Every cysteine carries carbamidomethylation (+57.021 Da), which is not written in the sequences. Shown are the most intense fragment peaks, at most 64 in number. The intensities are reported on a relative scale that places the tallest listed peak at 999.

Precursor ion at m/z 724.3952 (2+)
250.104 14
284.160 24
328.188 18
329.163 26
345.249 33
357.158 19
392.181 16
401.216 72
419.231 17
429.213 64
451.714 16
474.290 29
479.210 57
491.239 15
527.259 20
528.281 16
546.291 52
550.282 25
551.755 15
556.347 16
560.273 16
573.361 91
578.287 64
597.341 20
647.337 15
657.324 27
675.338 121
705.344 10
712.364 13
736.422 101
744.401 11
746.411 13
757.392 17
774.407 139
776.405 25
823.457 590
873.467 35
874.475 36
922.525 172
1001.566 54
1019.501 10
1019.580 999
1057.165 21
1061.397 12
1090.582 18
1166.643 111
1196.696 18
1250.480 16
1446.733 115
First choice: [Gln->pyro-Glu]-QGIFPVSYVEVVK
Est. probability: 99%
Elemental formula: C70H106N14O19; Calculated mass: 1446.7759 Da; Share of listed intensity explained: 76%; Bond coverage: 8 of 12; Source protein: Sorbin and SH3 domain-containing protein 2 (SORBS2, O94875); Residues: 986-998; Species: Homo sapiens; Order not fixed by the main ion series: Q1-I3, V11-K13
What each peak is: 284.160: internal PVS; 328.188: internal VEV; 345.249: y3; 392.181: internal YVE; 401.216: a4; 429.213: b4; 474.290: y4; 479.210: internal SYVE; 546.291: internal PVSYV; 573.361: y5; 675.338: internal PVSYVE; 712.364: b7; 736.422: y6; 823.457: y7; 922.525: y8; 1001.566: y9-H2O; 1019.580: y9; 1166.643: y10

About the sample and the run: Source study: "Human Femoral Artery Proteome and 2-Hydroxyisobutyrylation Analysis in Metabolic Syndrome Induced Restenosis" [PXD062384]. Taxonomy: Homo sapiens. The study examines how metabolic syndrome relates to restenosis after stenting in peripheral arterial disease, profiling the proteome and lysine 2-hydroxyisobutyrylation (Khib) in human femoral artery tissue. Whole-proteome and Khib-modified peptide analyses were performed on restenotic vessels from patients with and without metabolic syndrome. Digestion was done with trypsin. Instrument: timsTOF Pro. Note that fragments of known charge are reported as if singly charged.